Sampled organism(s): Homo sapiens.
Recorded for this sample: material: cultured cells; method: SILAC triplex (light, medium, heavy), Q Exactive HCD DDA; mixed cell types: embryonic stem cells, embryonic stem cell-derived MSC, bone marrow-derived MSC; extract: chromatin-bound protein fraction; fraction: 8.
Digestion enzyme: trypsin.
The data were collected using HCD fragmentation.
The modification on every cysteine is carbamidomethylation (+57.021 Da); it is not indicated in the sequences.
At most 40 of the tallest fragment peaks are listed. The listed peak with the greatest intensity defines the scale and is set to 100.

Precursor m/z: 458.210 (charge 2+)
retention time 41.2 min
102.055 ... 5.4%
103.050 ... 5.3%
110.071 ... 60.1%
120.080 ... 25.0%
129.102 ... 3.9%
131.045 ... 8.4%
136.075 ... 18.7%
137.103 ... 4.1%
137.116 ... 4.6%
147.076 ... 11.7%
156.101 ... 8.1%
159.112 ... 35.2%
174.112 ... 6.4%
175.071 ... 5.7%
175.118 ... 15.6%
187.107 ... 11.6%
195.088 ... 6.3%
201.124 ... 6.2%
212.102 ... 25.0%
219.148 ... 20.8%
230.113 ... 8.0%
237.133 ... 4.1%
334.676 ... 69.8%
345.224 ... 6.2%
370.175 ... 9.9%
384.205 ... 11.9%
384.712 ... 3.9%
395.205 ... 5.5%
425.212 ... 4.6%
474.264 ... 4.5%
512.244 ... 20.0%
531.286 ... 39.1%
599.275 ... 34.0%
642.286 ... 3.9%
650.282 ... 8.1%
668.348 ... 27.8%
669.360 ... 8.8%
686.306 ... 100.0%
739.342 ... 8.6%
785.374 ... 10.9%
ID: (carb)-SVSSSSYR
Reliability: 0.99
Explained intensity: 37%
Species: Homo sapiens
Residues whose order the peaks leave open: S6-Y7
Matched peaks:
102.055 ... 5.4% = none
103.050 ... 5.3% = a1+
110.071 ... 60.1% = none
120.080 ... 25.0% = none
129.102 ... 3.9% = none
131.045 ... 8.4% = b1+
136.075 ... 18.7% = Y immonium
137.103 ... 4.1% = none
137.116 ... 4.6% = none
147.076 ... 11.7% = none
156.101 ... 8.1% = none
159.112 ... 35.2% = none
174.112 ... 6.4% = none
175.071 ... 5.7% = none
175.118 ... 15.6% = y1+
187.107 ... 11.6% = none
195.088 ... 6.3% = none
201.124 ... 6.2% = none
212.102 ... 25.0% = b2-H2O+
219.148 ... 20.8% = none
230.113 ... 8.0% = b2+
237.133 ... 4.1% = none
334.676 ... 69.8% = none
345.224 ... 6.2% = none
370.175 ... 9.9% = none
384.205 ... 11.9% = none
384.712 ... 3.9% = none
395.205 ... 5.5% = none
425.212 ... 4.6% = y3+
474.264 ... 4.5% = none
512.244 ... 20.0% = y4+
531.286 ... 39.1% = none
599.275 ... 34.0% = y5+
642.286 ... 3.9% = none
650.282 ... 8.1% = none
668.348 ... 27.8% = none
669.360 ... 8.8% = none
686.306 ... 100.0% = y6+
739.342 ... 8.6% = none
785.374 ... 10.9% = y7+